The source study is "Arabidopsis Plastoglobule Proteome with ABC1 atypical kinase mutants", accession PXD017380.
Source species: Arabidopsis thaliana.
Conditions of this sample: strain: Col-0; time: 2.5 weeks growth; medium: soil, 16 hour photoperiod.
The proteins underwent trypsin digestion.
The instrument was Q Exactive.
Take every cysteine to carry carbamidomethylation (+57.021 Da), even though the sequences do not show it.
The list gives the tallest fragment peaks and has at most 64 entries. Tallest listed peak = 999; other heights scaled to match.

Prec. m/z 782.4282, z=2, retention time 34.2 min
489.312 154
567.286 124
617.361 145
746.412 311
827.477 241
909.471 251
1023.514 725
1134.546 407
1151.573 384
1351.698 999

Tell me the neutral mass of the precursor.
1562.842 Da, found by subtracting 1.00728 from the m/z and multiplying the difference by 2.

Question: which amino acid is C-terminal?
Lysine [K].

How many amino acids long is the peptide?
Its length is 13 residues.

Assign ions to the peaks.
y4 489.312, y5 +Q 617.361, y6 +E 746.412, y7 +Y 909.471, y8 +N 1023.514, y9 +Q 1151.573, y11 +SL 1351.698, y9-NH3 1134.546, y9-H2O^2 567.286

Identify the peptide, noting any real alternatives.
{"LVSLQNYEQTLQK": "99%"}

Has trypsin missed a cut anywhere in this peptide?
There are none.